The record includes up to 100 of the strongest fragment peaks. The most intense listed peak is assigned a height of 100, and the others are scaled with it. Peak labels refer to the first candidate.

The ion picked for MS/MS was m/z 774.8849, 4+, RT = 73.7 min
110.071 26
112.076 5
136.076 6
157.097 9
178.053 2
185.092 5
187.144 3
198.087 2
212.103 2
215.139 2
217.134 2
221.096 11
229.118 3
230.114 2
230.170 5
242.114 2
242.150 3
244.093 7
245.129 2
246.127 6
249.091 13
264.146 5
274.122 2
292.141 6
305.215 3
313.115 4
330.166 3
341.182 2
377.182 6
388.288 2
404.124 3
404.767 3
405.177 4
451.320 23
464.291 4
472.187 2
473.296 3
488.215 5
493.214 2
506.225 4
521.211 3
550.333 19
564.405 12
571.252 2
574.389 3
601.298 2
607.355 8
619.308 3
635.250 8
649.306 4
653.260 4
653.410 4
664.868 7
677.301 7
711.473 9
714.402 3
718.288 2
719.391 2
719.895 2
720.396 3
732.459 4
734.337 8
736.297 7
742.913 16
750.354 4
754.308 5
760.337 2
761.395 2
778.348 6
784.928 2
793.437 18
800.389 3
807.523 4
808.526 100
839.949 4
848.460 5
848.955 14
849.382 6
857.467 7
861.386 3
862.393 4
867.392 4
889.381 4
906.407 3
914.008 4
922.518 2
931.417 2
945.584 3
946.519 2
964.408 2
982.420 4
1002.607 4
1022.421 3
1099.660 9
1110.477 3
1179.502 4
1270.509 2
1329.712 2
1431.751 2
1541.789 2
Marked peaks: y1 at 451.320 | y2 at 564.405 | y3 at 711.473 | y4 at 808.526 | y4^2 at 404.767 | y5 at 945.584 | y5^2 at 473.296 | y6 at 1002.607 | y7 at 1099.660 | y7^2 at 550.333 | y8^2 at 607.355 | y9^2 at 664.868 | y10^2 at 714.402 | y11^2 at 742.913 | y12^2 at 793.437 | y13^2 at 857.467 | y14^2 at 914.008 | b2 at 249.091 | b6 at 653.260 | b7 at 754.308 | b8 at 867.392 | b9 at 982.420 | b10 at 1110.477 | b11 at 1270.509 | y12-NH3^2 at 784.928 | y13-H2O^2 at 848.460 | y13-NH3^2 at 848.955 | b2-CH4SO at 185.092 | b5-H2O at 472.187 | b6-H2O at 635.250 | b7-H2O at 736.297 | b8-H2O at 849.382 | b9-H2O at 964.408 | a2 at 221.096 | internal-GV at 157.097 | internal-TL-CO at 187.144 | internal-NP at 212.103 | internal-TL at 215.139 | internal-PF-CO at 217.134 | internal-LD at 229.118 | internal-QT at 230.114 | internal-PSG at 242.114 | internal-IQ at 242.150 | internal-DQ at 244.093 | internal-PF at 245.129 | internal-C[Carbamidomethyl]I-CO at 246.127 | internal-C[Carbamidomethyl]I at 274.122 | internal-PGH at 292.141 | internal-TLD at 330.166 | internal-DQC[Carbamidomethyl] at 404.124 | internal-PSGY at 405.177 | internal-PSGYT at 506.225 | internal-PSGYTL at 619.308 | Imm-H at 110.071 | Imm-Y at 136.076 | cleaved tag at 305.215
Peptide: M[Oxidation]TPSGYTLDQC[Carbamidomethyl]IQTGVDNPGHPFIK[TMTpro]
Chance of being right: 99%
Not ruled out: none found
Chemical formula: C129[13C]7H211N33[15N]2O43S2
Error: +2.8 ppm
Explained intensity: 75%
Bonds covered: 20 of 24
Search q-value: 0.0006
From protein: Creatine kinase S-type, mitochondrial (Ckmt2, Q6P8J7)
Organism: Mus musculus
Neutral mass: 3095.510 Da
Order taken from the database: M1-T2, P3-Y6

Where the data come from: The study covers Acyrthosiphon pisum and Mus musculus. The sample: material: tissue membrane protein fraction (pooled TMT mix of six tissues); tmt channels: kidney, heart, brain, liver, brown adipose tissue, white adipose tissue (2 replicates each), tissue mixture; extract: SDC-ACE enriched de-palmitoylated peptides; method: TMTpro labelling, high pH RP fractionation, Orbitrap Exploris 480, HCD; fraction: high pH fraction 04. For digestion, trypsin was used. Fragmentation method: HCD.